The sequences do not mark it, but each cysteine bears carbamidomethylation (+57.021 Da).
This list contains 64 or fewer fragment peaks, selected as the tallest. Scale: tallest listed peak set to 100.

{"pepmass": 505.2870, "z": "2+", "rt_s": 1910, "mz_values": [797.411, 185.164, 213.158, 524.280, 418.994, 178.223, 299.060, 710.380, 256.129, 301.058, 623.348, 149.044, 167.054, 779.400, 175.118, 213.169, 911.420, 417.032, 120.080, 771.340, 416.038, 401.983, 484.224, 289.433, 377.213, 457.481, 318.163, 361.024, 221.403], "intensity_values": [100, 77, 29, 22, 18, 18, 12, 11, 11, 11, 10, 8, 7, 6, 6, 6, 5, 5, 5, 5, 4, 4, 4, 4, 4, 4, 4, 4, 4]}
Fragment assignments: 175.118 is y1; 377.213 is y3; 524.280 is y4; 623.348 is y5; 710.380 is y6; 797.411 is y7; 213.158 is b2; 779.400 is y7-H2O; 185.164 is a2; 120.080 is imm(F)
Rank 1: LVSSVFTTR
Probability correct: 99%
PTMs: none
Calculated mass: 1008.5604 Da
Intensity explained: 66%
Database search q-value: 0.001
Precursor neutral mass: 1008.559 Da

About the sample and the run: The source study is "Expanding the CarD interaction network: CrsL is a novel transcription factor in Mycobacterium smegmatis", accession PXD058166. The sample originates from Mycolicibacterium smegmatis. The sample: material: cells; genotype: wild type (untagged); time: stationary phase (24 h); medium: Middlebrook 7H9 with 0.2% glycerol and 0.05% Tween 80; extract: anti-FLAG immunoprecipitation eluate. The proteins had been digested by trypsin. Tandem mass spectra were obtained on Orbitrap Fusion Lumos by means of HCD fragmentation.